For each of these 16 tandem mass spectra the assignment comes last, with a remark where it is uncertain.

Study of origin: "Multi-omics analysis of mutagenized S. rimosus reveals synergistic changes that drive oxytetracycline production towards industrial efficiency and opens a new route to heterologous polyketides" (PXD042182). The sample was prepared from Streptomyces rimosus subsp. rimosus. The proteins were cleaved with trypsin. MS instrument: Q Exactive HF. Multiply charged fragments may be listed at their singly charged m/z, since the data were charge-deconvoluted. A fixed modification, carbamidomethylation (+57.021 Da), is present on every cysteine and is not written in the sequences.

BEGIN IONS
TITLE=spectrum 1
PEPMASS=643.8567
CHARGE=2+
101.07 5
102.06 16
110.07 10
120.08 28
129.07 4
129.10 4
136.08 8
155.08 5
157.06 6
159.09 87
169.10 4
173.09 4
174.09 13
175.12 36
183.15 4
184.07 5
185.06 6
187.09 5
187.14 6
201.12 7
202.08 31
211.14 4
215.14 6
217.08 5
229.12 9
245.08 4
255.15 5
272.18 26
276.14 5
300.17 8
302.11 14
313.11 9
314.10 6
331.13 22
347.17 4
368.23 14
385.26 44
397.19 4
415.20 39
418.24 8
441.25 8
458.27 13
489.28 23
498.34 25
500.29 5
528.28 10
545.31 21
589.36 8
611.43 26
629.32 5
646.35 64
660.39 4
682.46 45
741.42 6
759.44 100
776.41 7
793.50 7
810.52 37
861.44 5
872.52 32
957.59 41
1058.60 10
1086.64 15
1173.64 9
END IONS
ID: IDWILTSPSVR (prob. 99%)
Precursor mass error: -3.3 ppm
Share of listed intensity explained: 48%
Taxon: Streptomyces rimosus
Fragment assignments: imm(W) 159.09; y1 175.12; int LT-CO 187.14; a2 201.12; int LT 215.14; b2 229.12; int WI-CO 272.18; int WI 300.17; int DW 302.11; b3-H2O 397.19; b3 415.20; y4-NH3 441.25; y4 458.27; a4 500.29; b4 528.28; y5 545.31; y6 646.35; y7-H2O 741.42; y7 759.44; y8 872.52; y9 1058.60

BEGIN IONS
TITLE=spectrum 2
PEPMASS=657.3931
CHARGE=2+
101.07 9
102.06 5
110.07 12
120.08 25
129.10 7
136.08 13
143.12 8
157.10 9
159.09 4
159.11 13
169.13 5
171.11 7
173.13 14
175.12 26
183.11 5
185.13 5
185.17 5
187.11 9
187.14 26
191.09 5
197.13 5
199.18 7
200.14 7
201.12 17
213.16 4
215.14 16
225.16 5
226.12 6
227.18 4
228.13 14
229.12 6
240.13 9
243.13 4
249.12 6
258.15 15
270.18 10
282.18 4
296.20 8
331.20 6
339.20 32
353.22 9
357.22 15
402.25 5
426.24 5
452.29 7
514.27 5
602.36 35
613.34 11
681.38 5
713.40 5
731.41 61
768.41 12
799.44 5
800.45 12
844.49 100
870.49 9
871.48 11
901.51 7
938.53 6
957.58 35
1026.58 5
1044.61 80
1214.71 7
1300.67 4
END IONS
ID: VGISILESLNLR (prob. 99%)
Precursor mass error: +0.1 ppm
Share of listed intensity explained: 66%
Taxon: Streptomyces rimosus
Fragment assignments: imm(E) 102.06; a2 129.10; int GI-CO 143.12; b2 157.10; int GI 171.11; int IS-CO 173.13; y1 175.12; int IS-H2O 183.11; int IL-CO 199.18; int LN-CO 200.14; int IS 201.12; int LE-CO 215.14; int IL 227.18; int LN 228.13; int GIS-H2O 240.13; int LE 243.13; int GIS 258.15; b3 270.18; b4-H2O 339.20; b4 357.22; y3 402.25; b5-H2O 452.29; y5 602.36; y6 731.41; y7 844.49; y8 957.58; b10 1026.58; y9 1044.61; y11 1214.71

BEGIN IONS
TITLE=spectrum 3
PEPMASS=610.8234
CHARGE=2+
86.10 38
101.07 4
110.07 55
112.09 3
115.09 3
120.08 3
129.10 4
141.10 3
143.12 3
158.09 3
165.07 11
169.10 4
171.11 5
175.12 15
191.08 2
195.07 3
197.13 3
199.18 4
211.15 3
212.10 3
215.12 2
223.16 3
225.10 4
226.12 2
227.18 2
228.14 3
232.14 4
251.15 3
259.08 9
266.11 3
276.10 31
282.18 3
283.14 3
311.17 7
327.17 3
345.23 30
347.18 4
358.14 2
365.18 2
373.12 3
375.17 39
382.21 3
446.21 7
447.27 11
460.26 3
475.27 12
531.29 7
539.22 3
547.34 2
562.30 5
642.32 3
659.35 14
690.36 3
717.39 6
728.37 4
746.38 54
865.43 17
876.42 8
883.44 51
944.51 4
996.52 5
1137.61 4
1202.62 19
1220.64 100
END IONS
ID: (-17.03)-QIIHSQADIGR (prob. 99%)
Precursor mass error: +1.1 ppm
Share of listed intensity explained: 70%
Taxon: Streptomyces rimosus
Fragment assignments: imm(L/I) 86.10; imm(Q) 101.07; imm(H) 110.07; imm(R-NH3) 112.09; int IG-CO 143.12; y1-NH3 158.09; int IG 171.11; y1 175.12; a2 197.13; int II-CO 199.18; y2-NH3 215.12; int IH-CO 223.16; int HS 225.10; int II 227.18; y2 232.14; int IH 251.15; y3 345.23; y7-NH3 2+ 365.18; a4 447.27; y4 460.26; b4 475.27; y5 531.29; b5 562.30; y6-NH3 642.32; y6 659.35; b6 690.36; y7-H2O 728.37; y7 746.38; y8-H2O 865.43; b8 876.42; y8 883.44; y9 996.52; p 1220.64

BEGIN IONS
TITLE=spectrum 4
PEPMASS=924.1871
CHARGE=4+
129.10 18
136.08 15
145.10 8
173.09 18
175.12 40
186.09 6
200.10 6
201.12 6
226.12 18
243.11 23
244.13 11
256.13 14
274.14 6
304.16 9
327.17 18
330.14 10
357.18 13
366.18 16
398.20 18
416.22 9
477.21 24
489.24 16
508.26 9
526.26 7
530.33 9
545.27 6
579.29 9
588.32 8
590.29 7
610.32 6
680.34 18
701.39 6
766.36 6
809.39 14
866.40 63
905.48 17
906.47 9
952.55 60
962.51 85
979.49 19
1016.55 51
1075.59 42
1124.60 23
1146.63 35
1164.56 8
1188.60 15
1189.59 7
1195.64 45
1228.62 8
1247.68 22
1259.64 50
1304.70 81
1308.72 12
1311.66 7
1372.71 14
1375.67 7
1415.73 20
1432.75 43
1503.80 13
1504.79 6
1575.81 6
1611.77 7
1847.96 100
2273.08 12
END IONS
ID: DKGFFLQVEGASIDKQDHAADPCGQIGETAAFDR (prob. 90%)
Precursor mass error: +0.7 ppm
Share of listed intensity explained: 17%
Taxon: Streptomyces rimosus
Fragment assignments: y1 175.12; b2-H2O 226.12; b2 244.13; y4 508.26; y10-H2O 2+ 545.27; y5 579.29; y6 680.34; y7 809.39; y8 866.40; y9 979.49; y11 1164.56; b21 2273.08

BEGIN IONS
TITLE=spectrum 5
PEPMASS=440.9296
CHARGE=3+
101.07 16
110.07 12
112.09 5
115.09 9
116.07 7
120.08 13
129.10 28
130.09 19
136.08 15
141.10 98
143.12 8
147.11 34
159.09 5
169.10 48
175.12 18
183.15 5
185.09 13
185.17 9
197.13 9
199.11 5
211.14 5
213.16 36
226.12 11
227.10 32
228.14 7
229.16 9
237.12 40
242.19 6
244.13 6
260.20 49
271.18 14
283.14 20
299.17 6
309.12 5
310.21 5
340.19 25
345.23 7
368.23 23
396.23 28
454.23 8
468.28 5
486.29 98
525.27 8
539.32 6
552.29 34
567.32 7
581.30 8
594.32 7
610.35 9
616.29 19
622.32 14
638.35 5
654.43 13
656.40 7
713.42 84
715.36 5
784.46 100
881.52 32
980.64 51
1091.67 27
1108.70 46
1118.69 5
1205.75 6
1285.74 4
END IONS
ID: DPQGIRPLVLGR (prob. 90%)
Precursor mass error: -0.3 ppm
Share of listed intensity explained: 15%
Taxon: Streptomyces rimosus
Fragment assignments: imm(Q) 101.07; imm(R-NH3) 112.09; y1 175.12; a2 185.09; y3 345.23; y6 654.43; y9 980.64; y10-NH3 1091.67; y10 1108.70; y11 1205.75

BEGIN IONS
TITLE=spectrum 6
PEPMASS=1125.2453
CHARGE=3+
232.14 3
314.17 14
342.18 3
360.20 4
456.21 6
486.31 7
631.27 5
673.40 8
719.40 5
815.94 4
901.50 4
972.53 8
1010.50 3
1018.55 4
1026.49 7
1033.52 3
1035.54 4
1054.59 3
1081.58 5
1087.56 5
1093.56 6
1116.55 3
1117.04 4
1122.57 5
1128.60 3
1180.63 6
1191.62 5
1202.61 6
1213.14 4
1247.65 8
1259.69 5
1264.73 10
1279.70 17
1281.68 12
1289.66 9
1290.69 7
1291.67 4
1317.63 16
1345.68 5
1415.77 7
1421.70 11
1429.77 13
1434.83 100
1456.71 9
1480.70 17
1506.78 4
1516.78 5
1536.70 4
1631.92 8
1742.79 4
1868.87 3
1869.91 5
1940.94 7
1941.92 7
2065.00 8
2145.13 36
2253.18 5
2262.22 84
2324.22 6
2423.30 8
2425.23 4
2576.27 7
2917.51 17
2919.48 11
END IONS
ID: NGGLNPMLAEDPGRDHGVQGVQLAATSLVVAMR (prob. 60%)
Fragment assignments: int LAE 314.17; b4 342.18; b5 456.21; y10 1018.55; y20 2+ 1054.59; y23-NH3 2+ 1180.63; y12 1259.69; y29 2+ 1516.78; b19-H2O 1940.94; b19-NH3 1941.92; y22 2262.22

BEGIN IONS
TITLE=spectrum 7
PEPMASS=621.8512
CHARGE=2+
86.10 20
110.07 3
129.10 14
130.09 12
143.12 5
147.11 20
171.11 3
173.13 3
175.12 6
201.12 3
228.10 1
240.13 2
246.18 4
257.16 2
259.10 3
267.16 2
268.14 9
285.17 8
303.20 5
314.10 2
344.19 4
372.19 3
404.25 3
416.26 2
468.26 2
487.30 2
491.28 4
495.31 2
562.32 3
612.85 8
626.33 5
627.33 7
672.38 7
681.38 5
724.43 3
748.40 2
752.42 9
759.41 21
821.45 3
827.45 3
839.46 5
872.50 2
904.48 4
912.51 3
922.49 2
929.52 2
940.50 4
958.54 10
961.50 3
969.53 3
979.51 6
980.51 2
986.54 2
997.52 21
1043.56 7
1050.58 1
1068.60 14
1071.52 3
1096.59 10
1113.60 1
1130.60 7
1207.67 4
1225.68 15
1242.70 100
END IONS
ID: QRPLWASTGVK (prob. 99%)
Precursor mass error: -0.2 ppm
Share of listed intensity explained: 69%
Taxon: Streptomyces rimosus
Fragment assignments: imm(L/I) 86.10; y1-H2O 129.10; y1-NH3 130.09; y1 147.11; y2 246.18; b2-H2O 267.16; b2-NH3 268.14; b2 285.17; y3 303.20; y4 404.25; y5 491.28; b4 495.31; y6 562.32; p-H2O 2+ 612.85; b5 681.38; a6 724.43; y7 748.40; b6 752.42; b7-H2O 821.45; b7 839.46; a8 912.51; b8-H2O 922.49; b8 940.50; y9 958.54; a9 969.53; b9-H2O 979.51; b9-NH3 980.51; b9 997.52; a10 1068.60; b10 1096.59; p 1242.70

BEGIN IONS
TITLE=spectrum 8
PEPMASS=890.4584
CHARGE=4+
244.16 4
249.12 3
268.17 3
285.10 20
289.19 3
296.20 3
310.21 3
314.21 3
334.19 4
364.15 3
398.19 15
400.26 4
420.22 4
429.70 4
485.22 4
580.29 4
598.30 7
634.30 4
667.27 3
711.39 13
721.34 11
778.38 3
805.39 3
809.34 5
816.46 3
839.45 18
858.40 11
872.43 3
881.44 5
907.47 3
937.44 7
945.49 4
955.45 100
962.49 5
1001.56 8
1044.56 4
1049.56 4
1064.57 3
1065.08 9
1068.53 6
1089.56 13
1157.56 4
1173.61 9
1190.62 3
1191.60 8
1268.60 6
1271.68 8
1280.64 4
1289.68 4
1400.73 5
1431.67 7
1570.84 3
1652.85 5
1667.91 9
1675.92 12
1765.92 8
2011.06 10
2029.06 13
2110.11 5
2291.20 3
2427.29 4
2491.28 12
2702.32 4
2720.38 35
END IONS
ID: M(+15.99)HLSLLQPIIDRPGPWASVYAEIPHSTEDAAK (prob. 98%)
Precursor mass error: +1.9 ppm
Share of listed intensity explained: 71%
Taxon: Streptomyces rimosus
Fragment assignments: b2 285.10; y3 289.19; int LSL-H2O 296.20; int LSL 314.21; b3-CH4SO 334.19; int YAE 364.15; b3 398.19; b7 2+ 420.22; y8 2+ 429.70; b4 485.22; b5-H2O 580.29; b5 598.30; y6 634.30; int PHSTED 667.27; b6 711.39; y7 721.34; b7 839.45; y8 858.40; y25 3+ 907.47; y9-H2O 937.44; y9 955.45; b9 1049.56; b19 2+ 1064.57; y10 1068.53; y12 1268.60; y13 1431.67; b14-NH3 1570.84; b15-NH3 1667.91; b18-H2O 2011.06; b18 2029.06; b19-H2O 2110.11; b20 2291.20; b22-CH4SO 2427.29; b22 2491.28; y25-H2O 2702.32; y25 2720.38

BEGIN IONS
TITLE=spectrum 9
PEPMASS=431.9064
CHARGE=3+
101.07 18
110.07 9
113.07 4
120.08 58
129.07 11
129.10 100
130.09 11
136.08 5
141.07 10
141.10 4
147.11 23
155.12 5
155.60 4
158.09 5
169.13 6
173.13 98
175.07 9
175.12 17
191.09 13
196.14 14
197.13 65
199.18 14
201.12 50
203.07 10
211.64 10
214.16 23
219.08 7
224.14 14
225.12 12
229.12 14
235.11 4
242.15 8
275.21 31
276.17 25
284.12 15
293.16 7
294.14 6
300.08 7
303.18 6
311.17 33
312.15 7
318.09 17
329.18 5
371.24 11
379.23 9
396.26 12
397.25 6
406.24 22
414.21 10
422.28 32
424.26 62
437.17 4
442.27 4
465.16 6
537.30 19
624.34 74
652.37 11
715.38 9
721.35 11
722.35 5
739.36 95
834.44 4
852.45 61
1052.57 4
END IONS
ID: QLSLLDSDFKK (prob. 99%)
Precursor mass error: -0.2 ppm
Share of listed intensity explained: 75%
Taxon: Streptomyces rimosus
Fragment assignments: a1 101.07; imm(F) 120.08; y1-H2O 129.10; y1-NH3 130.09; y1 147.11; int LS-CO 173.13; int DS-CO 175.07; int LS 201.12; int DS 203.07; y3 2+ 211.64; a2 214.16; b2-H2O 224.14; b2-NH3 225.12; int LD 229.12; b2 242.15; y2 275.21; int FK 276.17; int DSD-H2O 300.08; b3-H2O 311.17; int DSD 318.09; b3 329.18; y3 422.28; b4-H2O 424.26; b4 442.27; int DSDF 465.16; y4 537.30; y5 624.34; b6-H2O 652.37; y6-H2O 721.35; y6 739.36; y7-H2O 834.44; y7 852.45; y9 1052.57

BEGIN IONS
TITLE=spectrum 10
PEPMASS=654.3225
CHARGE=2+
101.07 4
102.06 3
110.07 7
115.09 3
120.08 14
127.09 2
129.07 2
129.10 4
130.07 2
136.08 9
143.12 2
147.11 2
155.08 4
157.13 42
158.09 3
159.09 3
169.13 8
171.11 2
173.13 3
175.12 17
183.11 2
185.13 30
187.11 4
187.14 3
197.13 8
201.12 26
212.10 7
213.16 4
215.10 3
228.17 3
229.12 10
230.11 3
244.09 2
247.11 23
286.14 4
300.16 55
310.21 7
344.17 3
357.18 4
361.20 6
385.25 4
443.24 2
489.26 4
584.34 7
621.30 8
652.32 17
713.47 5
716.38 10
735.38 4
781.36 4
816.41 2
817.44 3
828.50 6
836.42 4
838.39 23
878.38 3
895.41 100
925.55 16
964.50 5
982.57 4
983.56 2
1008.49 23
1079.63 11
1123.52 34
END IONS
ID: ALDIGGEYQWR (prob. 99%)
Precursor mass error: -0.1 ppm
Share of listed intensity explained: 68%
Taxon: Streptomyces rimosus
Fragment assignments: imm(Q) 101.07; imm(E) 102.06; imm(Y) 136.08; int IG-CO 143.12; a2 157.13; y1-NH3 158.09; imm(W) 159.09; int IG 171.11; y1 175.12; b2 185.13; int LD-CO 201.12; int LD 229.12; int GGE 244.09; int DIG 286.14; b3 300.16; y2-NH3 344.17; int IGGE 357.18; y2 361.20; y3 489.26; y4 652.32; y5 781.36; y6 838.39; y7-NH3 878.38; y7 895.41; y8 1008.49; y9 1123.52

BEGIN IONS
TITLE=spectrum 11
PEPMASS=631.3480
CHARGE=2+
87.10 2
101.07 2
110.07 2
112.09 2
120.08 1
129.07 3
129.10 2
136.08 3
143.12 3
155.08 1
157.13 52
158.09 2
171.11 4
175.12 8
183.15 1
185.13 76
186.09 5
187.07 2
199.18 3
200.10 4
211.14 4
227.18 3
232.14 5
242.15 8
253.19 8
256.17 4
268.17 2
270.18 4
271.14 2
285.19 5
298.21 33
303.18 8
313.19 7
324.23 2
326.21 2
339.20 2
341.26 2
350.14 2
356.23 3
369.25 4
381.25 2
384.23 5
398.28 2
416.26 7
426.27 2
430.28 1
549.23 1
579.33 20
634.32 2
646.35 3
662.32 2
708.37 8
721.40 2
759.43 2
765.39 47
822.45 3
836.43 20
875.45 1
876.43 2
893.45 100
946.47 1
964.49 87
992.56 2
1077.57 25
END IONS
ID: ALLAGAGEYLAGR (prob. 99%)
Precursor mass error: -0.9 ppm
Share of listed intensity explained: 87%
Taxon: Streptomyces rimosus
Fragment assignments: int AG-CO 101.07; imm(R-NH3) 112.09; int AG 129.07; imm(Y) 136.08; a2 157.13; y1-NH3 158.09; y1 175.12; b2 185.13; int GAG 186.09; int GE 187.07; int LL-CO 199.18; int AGA 200.10; int LL 227.18; y2 232.14; int LAG 242.15; b3 298.21; y3 303.18; int LAGA 313.19; a4 341.26; int GEY 350.14; b4 369.25; a5 398.28; y4 416.26; b5 426.27; y5 579.33; y6 708.37; y7 765.39; y8 836.43; y9-NH3 876.43; y9 893.45; y10-H2O 946.47; y10 964.49; y11 1077.57

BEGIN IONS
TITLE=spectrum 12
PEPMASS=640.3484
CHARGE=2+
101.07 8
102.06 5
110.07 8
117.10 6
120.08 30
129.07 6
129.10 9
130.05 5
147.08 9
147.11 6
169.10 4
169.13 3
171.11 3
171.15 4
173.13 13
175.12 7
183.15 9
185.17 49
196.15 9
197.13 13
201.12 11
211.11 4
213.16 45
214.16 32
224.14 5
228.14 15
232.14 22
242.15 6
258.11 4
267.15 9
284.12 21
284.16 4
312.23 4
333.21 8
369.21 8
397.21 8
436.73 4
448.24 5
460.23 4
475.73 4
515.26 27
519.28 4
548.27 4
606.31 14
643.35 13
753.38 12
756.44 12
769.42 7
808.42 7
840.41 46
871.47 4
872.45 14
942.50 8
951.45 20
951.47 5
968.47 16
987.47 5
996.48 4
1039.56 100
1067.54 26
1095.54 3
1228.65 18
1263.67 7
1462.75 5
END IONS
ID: LVVQSFSADSVK (prob. 99%)
Precursor mass error: +0.2 ppm
Share of listed intensity explained: 38%
Taxon: Streptomyces rimosus
Fragment assignments: imm(Q) 101.07; imm(F) 120.08; y1-H2O 129.10; y1 147.11; a2 185.17; b2 213.16; b3 312.23; y3 333.21; y4 448.24; y9-H2O 2+ 475.73; y5 519.28; y6 606.31; y7 753.38; y8 840.41; y9-NH3 951.45; y9 968.47; y10 1067.54

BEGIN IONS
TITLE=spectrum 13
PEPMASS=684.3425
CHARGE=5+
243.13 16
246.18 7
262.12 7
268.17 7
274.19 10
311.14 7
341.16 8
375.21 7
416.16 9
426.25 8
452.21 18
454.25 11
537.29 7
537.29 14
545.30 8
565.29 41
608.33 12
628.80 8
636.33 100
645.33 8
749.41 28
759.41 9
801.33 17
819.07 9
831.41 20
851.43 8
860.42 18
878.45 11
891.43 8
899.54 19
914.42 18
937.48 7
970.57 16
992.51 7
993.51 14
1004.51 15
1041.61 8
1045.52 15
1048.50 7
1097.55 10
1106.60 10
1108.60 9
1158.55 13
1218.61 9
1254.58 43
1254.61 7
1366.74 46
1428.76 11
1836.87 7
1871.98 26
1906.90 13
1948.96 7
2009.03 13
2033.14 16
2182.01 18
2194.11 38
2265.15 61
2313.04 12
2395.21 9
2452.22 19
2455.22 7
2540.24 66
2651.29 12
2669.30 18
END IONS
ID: HAGWIALESGMAGGAHGICLPERPFDVNDLVK (prob. 90%)
Precursor mass error: +0.1 ppm
Share of listed intensity explained: 50%
Taxon: Streptomyces rimosus
Fragment assignments: int LE 243.13; y2 246.18; b7 2+ 375.21; b4 452.21; a5 537.29; b5 565.29; a6 608.33; b6 636.33; b7 749.41; y14 2+ 851.43; b8 878.45; b10-H2O 1004.51; y20 2+ 1097.55; y12 1428.76; y16 1871.98; y17 2009.03; y20 2194.11; y21 2265.15; y24 2540.24; y25-H2O 2651.29; y25 2669.30

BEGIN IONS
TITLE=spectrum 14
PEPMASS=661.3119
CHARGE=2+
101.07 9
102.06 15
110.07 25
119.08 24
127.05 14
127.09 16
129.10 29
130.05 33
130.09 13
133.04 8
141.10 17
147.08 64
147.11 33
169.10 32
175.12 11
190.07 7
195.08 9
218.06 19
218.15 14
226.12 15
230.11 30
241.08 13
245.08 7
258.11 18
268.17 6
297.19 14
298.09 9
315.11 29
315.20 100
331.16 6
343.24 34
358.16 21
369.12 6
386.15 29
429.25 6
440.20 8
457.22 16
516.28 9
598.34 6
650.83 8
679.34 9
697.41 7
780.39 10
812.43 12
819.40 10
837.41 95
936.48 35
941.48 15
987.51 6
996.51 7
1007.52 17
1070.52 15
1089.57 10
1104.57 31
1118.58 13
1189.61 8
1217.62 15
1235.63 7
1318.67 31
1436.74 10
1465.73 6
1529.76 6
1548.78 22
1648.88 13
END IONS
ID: CGPAVGTYSNPAK (prob. 99%)
Precursor mass error: -3.0 ppm
Share of listed intensity explained: 51%
Taxon: Streptomyces rimosus
Fragment assignments: y1-H2O 129.10; y1-NH3 130.09; a1 133.04; int PA-CO 141.10; y1 147.11; int PA 169.10; a2 190.07; b2 218.06; y2 218.15; int GPA 226.12; int PAV 268.17; y3-H2O 297.19; b3 315.11; y3 315.20; a4 358.16; b4 386.15; y4 429.25; y5 516.28; y6 679.34; y7 780.39; y8-H2O 819.40; y8 837.41; y9 936.48; y10 1007.52; y11 1104.57

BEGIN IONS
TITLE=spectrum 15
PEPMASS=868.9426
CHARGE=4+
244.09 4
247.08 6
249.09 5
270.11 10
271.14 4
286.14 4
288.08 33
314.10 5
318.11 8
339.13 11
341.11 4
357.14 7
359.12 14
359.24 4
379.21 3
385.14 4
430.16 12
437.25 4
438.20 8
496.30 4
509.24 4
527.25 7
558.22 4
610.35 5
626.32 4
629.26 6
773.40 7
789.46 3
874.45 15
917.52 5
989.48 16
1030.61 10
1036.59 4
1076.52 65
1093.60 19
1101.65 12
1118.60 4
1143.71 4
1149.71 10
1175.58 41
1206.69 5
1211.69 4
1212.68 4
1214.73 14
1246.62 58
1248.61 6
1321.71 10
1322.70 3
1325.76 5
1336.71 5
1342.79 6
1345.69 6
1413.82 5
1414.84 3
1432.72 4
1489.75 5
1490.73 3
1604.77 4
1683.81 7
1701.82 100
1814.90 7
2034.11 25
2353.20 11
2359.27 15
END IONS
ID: DGDAAQALLQHPLGVTALPDGSVAVSDTYNHALR (prob. 99%)
Precursor mass error: +0.9 ppm
Share of listed intensity explained: 66%
Taxon: Streptomyces rimosus
Fragment assignments: int GDA 244.09; int PDG 270.11; int AAQ 271.14; b3 288.08; b4-H2O 341.11; int PDGS 357.14; b4 359.12; y3 359.24; int LQH 379.21; b5 430.16; y4 496.30; int PDGSVA 527.25; b6 558.22; y5 610.35; b7 629.26; y6 773.40; y7 874.45; y8 989.48; y9 1076.52; y10 1175.58; y11 1246.62; y12 1345.69; y13 1432.72; y14 1489.75; y15 1604.77; y16-H2O 1683.81; y16 1701.82; y17 1814.90; y23 2353.20

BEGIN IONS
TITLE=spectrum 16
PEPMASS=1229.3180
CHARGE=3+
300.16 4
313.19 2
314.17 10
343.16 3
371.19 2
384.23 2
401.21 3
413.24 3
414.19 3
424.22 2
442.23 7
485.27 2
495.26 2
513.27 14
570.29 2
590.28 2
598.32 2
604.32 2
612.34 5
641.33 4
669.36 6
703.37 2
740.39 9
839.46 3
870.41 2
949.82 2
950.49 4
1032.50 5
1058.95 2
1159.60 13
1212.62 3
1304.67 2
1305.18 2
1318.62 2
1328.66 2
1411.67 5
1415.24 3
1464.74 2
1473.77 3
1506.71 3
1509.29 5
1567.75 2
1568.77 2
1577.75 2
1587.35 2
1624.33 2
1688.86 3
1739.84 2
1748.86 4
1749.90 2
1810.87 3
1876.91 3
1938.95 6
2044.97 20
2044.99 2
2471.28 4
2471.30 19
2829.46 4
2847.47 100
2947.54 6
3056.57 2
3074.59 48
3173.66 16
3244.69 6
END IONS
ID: EAVAAAVGAVPAAHPLTAVIHTAGVHDGAEVTSLTPER (prob. 90%)
Precursor mass error: +2.7 ppm
Share of listed intensity explained: 73%
Taxon: Streptomyces rimosus
Fragment assignments: b3 300.16; int AVAA 313.19; b4 371.19; y3 401.21; b5-H2O 424.22; b5 442.23; a6 485.27; b6-H2O 495.26; b6 513.27; y5-NH3 598.32; b7 612.34; b8 669.36; b9 740.39; b10 839.46; y11 1159.60; y25 2+ 1304.67; y13 1411.67; y28-H2O 2+ 1415.24; y29-H2O 2+ 1464.74; y29 2+ 1473.77; y30 2+ 1509.29; y15 1567.75; y15 isotope 1568.77; y32 2+ 1587.35; y17 1739.84; y18 1876.91; y24 2471.30; y28-H2O 2829.46; y28 2847.47; y31-H2O 3056.57; y31 3074.59; y32 3173.66; y33 3244.69